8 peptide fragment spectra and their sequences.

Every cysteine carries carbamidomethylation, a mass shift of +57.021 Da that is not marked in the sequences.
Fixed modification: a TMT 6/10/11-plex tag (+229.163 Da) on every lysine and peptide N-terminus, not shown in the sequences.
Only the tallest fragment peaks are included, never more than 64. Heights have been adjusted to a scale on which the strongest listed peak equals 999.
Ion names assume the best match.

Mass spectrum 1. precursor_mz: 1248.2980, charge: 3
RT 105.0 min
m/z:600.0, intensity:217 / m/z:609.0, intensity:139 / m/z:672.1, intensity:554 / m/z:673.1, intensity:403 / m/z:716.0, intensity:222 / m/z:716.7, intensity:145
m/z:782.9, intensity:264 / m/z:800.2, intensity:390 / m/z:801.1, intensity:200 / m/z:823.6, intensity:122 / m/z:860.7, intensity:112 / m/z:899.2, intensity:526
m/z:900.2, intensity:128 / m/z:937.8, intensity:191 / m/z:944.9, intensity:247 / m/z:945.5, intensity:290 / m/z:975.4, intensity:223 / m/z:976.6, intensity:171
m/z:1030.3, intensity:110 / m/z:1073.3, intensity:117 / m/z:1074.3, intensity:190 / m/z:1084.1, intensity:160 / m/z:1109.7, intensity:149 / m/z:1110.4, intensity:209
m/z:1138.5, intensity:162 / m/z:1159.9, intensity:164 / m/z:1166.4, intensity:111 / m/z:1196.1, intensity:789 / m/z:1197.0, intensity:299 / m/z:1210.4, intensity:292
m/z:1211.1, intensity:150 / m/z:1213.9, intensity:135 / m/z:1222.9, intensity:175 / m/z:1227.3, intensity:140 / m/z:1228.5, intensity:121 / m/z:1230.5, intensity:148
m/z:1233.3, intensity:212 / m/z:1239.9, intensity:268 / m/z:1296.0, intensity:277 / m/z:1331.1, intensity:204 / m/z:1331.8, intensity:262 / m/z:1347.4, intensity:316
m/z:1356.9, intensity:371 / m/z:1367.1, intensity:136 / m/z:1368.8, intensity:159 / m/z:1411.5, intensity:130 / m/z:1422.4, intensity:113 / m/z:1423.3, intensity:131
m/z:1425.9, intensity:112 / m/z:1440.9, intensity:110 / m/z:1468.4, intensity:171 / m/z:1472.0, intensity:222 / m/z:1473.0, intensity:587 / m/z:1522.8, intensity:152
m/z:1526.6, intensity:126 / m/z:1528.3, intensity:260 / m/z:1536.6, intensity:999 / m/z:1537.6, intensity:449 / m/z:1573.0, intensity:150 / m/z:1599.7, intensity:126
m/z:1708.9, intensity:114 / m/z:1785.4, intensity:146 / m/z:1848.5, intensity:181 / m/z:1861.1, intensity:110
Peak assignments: 672.1 (y6), 800.2 (y7), 899.2 (y8), 1411.5 (y13), 1468.4 (y14), 600.0 (b3), 975.4 (b6), 944.9 (b14²⁺), 1074.3 (b16²⁺), 1109.7 (b17²⁺), 1166.4 (b19²⁺), 1422.4 (b24²⁺), 1472.0 (b25²⁺), 1536.6 (b26²⁺), 1356.9 (b23-H2O²⁺), 801.1 (y7 iso1), 900.2 (y8 iso1), 976.6 (b6 iso1)
Interpretation: VRDFLDQLVDVDEDEEAGGPACALVQPSTIVR [fairly confident]
Modified residues: only the fixed ones
Calculated mass: 3741.8723 Da
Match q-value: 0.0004
Residues the ladder does not order: V1-D3, F4-D6, Q7-D14, P20-L24, P27-R32

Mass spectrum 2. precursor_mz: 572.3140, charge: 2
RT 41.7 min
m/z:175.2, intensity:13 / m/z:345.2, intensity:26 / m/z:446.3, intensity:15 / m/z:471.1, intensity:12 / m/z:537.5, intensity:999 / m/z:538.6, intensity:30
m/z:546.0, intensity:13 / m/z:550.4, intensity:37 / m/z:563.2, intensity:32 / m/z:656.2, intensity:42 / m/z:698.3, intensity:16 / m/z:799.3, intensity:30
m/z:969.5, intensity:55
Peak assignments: 175.2 (y1), 799.3 (y7), 345.2 (b1), 446.3 (b2), 656.2 (b4), 969.5 (b7), 563.2 (p-H2O²⁺)
Interpretation: DTPIPTDR [fairly confident]
Modified residues: only the fixed ones
Calculated mass: 1142.6134 Da
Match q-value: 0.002
Residues the ladder does not order: P3-I4, P5-D7

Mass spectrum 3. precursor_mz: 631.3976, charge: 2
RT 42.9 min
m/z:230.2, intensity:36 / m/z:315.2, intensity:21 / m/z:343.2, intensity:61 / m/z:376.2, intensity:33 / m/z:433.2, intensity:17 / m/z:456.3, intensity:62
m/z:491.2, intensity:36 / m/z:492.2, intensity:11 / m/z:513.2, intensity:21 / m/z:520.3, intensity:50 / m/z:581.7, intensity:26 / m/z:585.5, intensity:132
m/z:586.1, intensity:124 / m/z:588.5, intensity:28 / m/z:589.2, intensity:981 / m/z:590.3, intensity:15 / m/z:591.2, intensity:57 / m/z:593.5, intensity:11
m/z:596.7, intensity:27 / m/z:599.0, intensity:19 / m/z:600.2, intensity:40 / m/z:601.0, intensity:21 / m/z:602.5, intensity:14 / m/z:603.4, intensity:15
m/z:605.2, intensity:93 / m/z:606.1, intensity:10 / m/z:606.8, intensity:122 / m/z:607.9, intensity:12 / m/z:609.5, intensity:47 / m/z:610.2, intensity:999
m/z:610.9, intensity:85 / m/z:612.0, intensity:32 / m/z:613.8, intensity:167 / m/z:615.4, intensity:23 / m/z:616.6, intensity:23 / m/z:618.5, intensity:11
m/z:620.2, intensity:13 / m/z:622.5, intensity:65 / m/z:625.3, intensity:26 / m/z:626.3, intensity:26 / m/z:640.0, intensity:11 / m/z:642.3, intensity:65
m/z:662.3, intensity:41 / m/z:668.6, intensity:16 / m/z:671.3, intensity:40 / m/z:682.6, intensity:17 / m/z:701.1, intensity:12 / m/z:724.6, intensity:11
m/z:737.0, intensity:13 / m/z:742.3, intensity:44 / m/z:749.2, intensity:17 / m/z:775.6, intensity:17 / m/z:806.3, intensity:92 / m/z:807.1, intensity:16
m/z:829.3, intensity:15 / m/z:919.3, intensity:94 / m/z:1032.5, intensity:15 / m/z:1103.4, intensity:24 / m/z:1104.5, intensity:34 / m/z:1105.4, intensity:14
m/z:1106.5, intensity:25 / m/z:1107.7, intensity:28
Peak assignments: 376.2 (y1), 520.3 (y3), 591.2 (y4), 662.3 (y5), 806.3 (y7), 919.3 (y8), 343.2 (b1), 456.3 (b2), 513.2 (b3), 600.2 (b4), 671.3 (b5), 742.3 (b6), 315.2 (a1), 601.0 (b4 iso1), 807.1 (y7 iso1)
Interpretation: LLGSAASGK [fairly confident]
Modified residues: only the fixed ones
Calculated mass: 1260.7807 Da
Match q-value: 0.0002
Residues the ladder does not order: S7-G8

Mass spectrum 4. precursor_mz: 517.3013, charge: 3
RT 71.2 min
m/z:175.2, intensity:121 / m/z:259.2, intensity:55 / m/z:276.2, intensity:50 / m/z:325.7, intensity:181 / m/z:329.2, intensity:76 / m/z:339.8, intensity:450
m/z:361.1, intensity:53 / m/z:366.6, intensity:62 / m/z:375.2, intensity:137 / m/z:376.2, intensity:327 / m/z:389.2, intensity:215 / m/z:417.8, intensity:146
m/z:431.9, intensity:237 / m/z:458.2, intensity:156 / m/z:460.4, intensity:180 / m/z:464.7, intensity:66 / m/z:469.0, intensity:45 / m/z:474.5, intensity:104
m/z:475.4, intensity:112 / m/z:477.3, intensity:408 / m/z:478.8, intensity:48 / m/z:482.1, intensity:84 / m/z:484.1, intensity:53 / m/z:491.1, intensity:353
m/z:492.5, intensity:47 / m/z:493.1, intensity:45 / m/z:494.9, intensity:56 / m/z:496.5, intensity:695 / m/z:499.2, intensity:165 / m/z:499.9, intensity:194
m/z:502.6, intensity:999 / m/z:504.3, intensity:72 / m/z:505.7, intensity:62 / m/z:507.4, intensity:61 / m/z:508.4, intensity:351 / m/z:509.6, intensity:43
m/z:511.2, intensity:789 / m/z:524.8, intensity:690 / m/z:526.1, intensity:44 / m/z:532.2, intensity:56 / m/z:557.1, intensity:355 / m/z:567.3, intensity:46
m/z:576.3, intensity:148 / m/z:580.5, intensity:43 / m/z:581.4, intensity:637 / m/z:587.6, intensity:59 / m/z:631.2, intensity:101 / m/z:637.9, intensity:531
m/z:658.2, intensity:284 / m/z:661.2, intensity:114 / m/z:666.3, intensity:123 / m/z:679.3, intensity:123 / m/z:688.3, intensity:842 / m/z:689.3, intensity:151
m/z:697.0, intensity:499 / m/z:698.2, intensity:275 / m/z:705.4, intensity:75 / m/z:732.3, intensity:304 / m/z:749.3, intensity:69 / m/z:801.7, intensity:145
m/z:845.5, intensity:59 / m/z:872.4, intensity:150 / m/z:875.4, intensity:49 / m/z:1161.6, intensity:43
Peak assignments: 175.2 (y1), 276.2 (y2), 389.2 (y3), 502.6 (y4), 631.2 (y5), 801.7 (y7), 872.4 (y8), 339.8 (b3²⁺), 749.3 (b4), 375.2 (b4²⁺), 431.9 (b5²⁺), 460.4 (b6²⁺), 524.8 (b7²⁺), 1161.6 (b8), 581.4 (b8²⁺), 637.9 (b9²⁺), 259.2 (y2-NH3), 532.2 (b2-NH3), 661.2 (b3-NH3), 845.5 (b5-NH3), 679.3 (b10-H2O²⁺), 688.3 (y6 or b10²⁺), 511.2 (p-H2O³⁺)
Interpretation: RYEALGEIITR [confident]
Modified residues: only the fixed ones
Calculated mass: 1548.8827 Da
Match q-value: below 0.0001
Residues the ladder does not order: R1-E3

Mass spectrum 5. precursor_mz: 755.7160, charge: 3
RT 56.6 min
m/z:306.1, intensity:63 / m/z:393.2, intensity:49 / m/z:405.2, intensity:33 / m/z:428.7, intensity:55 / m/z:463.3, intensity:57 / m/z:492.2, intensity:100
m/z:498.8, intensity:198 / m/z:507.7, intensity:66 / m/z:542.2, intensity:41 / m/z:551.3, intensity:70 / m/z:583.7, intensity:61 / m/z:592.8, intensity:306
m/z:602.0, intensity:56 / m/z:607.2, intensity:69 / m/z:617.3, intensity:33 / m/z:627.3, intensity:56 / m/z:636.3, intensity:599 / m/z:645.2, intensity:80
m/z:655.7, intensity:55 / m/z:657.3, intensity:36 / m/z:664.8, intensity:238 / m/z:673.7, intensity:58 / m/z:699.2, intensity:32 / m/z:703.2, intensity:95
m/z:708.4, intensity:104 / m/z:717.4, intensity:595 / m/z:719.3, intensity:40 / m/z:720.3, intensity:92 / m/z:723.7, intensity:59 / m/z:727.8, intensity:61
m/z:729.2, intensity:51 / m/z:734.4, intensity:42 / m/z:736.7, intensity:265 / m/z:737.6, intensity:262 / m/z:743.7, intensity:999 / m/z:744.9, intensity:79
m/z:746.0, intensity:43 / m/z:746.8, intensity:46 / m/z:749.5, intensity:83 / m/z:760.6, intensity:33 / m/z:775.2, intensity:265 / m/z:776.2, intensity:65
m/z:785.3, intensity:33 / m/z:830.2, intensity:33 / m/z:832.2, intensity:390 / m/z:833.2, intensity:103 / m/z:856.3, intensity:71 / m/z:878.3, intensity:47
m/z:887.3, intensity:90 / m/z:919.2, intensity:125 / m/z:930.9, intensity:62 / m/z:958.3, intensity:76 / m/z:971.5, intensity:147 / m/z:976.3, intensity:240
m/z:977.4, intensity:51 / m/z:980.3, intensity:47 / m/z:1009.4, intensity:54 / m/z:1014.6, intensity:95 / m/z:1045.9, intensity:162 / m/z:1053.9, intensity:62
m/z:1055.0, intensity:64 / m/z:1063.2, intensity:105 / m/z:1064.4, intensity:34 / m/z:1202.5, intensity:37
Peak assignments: 492.2 (y4), 607.2 (y5), 775.2 (y7), 832.2 (y8), 919.2 (y9), 976.3 (y10), 1063.2 (y11), 657.3 (b5), 785.3 (b7), 856.3 (b8), 1202.5 (b12), 645.2 (b13²⁺), 673.7 (b14²⁺), 717.4 (b15²⁺), 887.3 (b19²⁺), 930.9 (b20²⁺), 980.3 (b21²⁺), 1045.9 (b22²⁺), 958.3 (y10-H2O), 542.2 (b11-H2O²⁺), 592.8 (b12-H2O²⁺), 636.3 (b13-H2O²⁺), 664.8 (b14-H2O²⁺), 708.4 (b15-H2O²⁺), 736.7 (b16-H2O²⁺), 971.5 (b21-H2O²⁺), 749.5 (p-H2O³⁺), 833.2 (y8 iso1), 977.4 (y10 iso1), 1064.4 (y11 iso1)
Interpretation: SGLGLGAASASTSGSGPADSVMR [confident]
Modified residues: only the fixed ones
Calculated mass: 2264.1270 Da
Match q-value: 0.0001
Residues the ladder does not order: S1-L5, G6-A7, S9-T12, P17-A18

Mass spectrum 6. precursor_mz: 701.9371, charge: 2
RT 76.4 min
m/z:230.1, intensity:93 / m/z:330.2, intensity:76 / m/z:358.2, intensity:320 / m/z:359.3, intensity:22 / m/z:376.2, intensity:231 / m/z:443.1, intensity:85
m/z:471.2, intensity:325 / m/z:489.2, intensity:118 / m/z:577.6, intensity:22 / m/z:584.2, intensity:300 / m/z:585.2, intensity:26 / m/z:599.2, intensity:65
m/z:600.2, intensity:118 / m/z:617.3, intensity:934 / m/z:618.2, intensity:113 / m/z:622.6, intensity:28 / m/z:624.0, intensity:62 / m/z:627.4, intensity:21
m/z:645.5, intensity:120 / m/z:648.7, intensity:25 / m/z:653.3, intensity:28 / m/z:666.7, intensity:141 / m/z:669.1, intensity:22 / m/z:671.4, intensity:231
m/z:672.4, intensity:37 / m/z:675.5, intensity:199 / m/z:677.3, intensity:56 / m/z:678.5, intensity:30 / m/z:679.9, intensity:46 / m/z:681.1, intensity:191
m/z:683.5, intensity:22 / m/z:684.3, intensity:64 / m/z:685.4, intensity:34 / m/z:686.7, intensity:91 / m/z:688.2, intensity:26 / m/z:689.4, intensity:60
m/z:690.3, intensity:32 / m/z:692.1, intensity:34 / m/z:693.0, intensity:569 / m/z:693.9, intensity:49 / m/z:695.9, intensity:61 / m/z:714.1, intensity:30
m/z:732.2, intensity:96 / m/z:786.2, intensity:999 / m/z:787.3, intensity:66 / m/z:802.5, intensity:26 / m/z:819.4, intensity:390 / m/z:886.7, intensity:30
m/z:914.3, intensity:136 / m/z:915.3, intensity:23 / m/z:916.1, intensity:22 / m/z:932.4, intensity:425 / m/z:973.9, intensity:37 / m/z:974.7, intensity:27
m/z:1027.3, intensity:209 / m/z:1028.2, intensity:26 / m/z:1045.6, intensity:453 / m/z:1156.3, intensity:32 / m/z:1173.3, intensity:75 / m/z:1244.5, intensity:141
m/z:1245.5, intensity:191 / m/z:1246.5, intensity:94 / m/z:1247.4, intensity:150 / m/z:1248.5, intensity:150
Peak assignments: 376.2 (y1), 489.2 (y2), 617.3 (y3), 732.2 (y4), 819.4 (y5), 932.4 (y6), 1045.6 (y7), 358.2 (b1), 471.2 (b2), 584.2 (b3), 671.4 (b4), 786.2 (b5), 914.3 (b6), 1027.3 (b7), 600.2 (y3-NH3), 653.3 (b4-H2O), 330.2 (a1), 443.1 (a2), 693.0 (p-H2O²⁺), 359.3 (b1 iso1), 585.2 (b3 iso1), 618.2 (y3 iso1), 672.4 (b4 iso1), 787.3 (b5 iso1), 915.3 (b6 iso1), 1028.2 (b7 iso1)
Interpretation: QILSDQLK [confident]
Modified residues: only the fixed ones
Calculated mass: 1401.8597 Da
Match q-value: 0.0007
Residues the ladder does not order: none

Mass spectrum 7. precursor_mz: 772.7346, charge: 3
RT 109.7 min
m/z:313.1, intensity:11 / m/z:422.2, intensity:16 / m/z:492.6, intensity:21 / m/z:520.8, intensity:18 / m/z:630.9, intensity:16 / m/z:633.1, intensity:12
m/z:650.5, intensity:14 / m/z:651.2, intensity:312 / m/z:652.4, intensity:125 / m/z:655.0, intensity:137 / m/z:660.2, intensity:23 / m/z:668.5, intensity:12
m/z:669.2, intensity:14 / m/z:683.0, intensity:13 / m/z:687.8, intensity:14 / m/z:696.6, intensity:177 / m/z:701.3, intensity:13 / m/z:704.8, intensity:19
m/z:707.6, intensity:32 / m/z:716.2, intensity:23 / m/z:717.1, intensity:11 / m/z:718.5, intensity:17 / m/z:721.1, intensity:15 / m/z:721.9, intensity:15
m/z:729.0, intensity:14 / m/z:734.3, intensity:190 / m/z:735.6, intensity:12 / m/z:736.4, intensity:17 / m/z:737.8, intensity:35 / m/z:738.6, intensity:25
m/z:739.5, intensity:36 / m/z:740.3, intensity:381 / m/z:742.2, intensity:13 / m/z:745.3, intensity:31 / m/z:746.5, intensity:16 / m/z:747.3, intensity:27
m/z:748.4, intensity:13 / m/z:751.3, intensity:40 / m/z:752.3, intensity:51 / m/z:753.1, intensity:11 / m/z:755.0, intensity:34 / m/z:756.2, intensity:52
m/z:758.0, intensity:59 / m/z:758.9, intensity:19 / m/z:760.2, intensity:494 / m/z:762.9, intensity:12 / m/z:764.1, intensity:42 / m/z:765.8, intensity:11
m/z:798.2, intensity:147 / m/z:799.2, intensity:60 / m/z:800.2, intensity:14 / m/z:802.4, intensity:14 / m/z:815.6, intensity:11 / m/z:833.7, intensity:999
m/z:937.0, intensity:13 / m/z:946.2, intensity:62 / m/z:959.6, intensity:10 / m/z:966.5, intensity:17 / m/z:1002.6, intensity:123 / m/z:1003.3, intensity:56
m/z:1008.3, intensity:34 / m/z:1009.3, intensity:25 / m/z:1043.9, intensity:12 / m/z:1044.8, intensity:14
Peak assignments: 651.2 (y5), 798.2 (y6), 655.0 (b10²⁺), 760.2 (b12²⁺), 833.7 (b13²⁺), 1002.6 (b16²⁺), 740.3 (p-H3PO4³⁺), 652.4 (y5 iso1), 799.2 (y6 iso1)
Interpretation: AWGRPWGPGNPIFPQLT[Phospho]L [confident]
Modified residues: phosphorylation on T17
Calculated mass: 2315.1819 Da
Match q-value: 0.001
Residues the ladder does not order: A1-N10, P11-I12, P14-L16, T17-L18

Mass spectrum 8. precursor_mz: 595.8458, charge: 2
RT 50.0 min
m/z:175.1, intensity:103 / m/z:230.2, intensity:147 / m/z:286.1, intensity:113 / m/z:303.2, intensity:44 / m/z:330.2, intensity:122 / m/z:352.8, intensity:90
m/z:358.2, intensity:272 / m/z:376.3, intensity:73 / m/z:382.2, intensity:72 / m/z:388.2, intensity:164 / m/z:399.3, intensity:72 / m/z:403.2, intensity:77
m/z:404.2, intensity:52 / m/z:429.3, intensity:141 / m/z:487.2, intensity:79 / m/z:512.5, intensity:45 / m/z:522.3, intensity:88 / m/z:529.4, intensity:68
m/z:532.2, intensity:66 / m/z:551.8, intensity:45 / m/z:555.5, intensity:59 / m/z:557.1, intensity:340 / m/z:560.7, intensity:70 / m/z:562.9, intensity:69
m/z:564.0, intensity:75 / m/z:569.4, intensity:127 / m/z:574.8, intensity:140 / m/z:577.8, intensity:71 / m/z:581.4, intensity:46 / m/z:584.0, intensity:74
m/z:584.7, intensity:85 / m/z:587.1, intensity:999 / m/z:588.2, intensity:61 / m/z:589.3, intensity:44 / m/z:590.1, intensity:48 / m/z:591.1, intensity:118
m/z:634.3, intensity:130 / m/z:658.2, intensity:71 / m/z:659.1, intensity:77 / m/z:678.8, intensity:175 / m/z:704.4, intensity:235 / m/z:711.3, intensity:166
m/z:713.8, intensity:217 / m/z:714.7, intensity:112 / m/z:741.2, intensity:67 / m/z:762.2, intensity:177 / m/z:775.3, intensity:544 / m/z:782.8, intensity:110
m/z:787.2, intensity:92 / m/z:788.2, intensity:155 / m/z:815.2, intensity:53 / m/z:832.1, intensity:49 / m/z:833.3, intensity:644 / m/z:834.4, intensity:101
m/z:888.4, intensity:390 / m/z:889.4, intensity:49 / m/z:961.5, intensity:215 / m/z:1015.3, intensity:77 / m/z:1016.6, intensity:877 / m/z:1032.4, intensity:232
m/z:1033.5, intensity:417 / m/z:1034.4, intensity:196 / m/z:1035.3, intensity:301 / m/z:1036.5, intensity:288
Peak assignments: 175.1 (y1), 303.2 (y2), 487.2 (y4), 634.3 (y5), 762.2 (y6), 833.3 (y7), 358.2 (b1), 429.3 (b2), 557.1 (b3), 704.4 (b4), 775.3 (b5), 888.4 (b6), 1016.6 (b7), 286.1 (y2-NH3), 399.3 (y3-NH3), 330.2 (a1), 529.4 (a3), 587.1 (p-H2O²⁺), 834.4 (y7 iso1), 889.4 (b6 iso1)
Interpretation: QAQFALQR [confident]
Modified residues: only the fixed ones
Calculated mass: 1189.6770 Da
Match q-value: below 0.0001
Residues the ladder does not order: none

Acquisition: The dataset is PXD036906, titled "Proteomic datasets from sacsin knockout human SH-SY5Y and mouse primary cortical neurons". The origin of the sample is Mus musculus. Protein cleavage by trypsin. Fragmentation method: CID. Low-resolution MS/MS; allow 0.5 m/z on fragment masses.